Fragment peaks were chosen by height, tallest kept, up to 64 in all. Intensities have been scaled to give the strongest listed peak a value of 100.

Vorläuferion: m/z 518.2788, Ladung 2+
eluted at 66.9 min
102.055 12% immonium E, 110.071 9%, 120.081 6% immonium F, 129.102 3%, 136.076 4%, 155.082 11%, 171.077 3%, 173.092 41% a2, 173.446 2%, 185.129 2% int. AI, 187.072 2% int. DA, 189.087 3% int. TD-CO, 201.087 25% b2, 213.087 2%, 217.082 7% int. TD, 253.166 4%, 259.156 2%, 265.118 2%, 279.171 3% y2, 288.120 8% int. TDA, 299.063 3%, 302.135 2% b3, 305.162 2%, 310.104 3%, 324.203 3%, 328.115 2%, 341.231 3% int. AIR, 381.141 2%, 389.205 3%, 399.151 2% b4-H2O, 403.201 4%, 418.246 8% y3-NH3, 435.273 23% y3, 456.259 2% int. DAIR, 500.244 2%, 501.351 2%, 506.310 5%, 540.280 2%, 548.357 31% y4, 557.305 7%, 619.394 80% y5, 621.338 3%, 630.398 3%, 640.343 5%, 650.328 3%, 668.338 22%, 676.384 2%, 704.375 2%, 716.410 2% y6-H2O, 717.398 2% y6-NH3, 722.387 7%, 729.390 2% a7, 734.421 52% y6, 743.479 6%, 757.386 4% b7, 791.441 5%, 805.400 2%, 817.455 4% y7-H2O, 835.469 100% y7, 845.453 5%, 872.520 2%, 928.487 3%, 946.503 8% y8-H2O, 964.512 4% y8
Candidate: AETDAIRFL [very strong, 99%]
Modified residues: none
Elemental formula: C46H74N12O15
Monoisotopic mass: 1034.5397 Da
Explained intensity: 74%
Backbone bonds with an ion: 7 of 8
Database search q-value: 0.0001
Species: Homo sapiens
Stretches of unproven order: F8-L9

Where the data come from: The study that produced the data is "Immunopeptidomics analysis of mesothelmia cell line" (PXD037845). Derived from Homo sapiens. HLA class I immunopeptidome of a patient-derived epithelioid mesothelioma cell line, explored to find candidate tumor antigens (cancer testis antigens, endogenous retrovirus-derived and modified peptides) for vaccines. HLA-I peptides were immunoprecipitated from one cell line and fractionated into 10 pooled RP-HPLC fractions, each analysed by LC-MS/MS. Enzyme field: none; sample not digested. Run on Orbitrap Fusion.